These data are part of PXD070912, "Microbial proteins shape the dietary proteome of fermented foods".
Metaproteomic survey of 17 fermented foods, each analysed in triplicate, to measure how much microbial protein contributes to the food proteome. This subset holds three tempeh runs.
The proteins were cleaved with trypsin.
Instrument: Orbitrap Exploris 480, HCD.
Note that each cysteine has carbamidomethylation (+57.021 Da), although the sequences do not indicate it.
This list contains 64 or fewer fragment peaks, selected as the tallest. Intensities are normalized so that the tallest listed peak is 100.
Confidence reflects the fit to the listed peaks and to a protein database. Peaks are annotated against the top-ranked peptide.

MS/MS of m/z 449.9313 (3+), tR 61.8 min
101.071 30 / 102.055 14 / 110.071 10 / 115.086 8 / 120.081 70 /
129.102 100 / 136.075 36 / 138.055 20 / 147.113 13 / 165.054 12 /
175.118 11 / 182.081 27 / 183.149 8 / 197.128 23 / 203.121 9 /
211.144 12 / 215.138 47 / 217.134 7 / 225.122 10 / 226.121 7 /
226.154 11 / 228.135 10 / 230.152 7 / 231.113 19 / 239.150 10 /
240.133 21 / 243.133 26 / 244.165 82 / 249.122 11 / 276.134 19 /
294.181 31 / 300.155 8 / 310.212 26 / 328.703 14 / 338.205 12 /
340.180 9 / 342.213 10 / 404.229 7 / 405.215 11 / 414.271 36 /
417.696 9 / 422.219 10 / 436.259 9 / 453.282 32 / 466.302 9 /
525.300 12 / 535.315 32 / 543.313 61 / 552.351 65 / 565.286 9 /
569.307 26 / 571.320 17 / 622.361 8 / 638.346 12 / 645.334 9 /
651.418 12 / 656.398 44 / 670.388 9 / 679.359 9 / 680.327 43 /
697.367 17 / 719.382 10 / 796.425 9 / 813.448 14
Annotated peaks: y2 294.181; y4 569.307; y5 697.367; b4 453.282; b5 552.351; b6 651.418; y3-H2O 404.229; y3-NH3 405.215; b2-NH3 226.121; b4-NH3 436.259; PLV internal 310.212; immonium Q 101.071; immonium F 120.081
Putative peptide: NKPLVVQFQKF
How sure: 0.99
PTMs: none; Theoretical neutral mass: 1346.7711 Da; Precursor mass error: +0.8 ppm; Intensity explained: 26%; Bond coverage: 5 of 10; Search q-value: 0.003; Order taken from the database: N1-L4, F8-Q9, K10-F11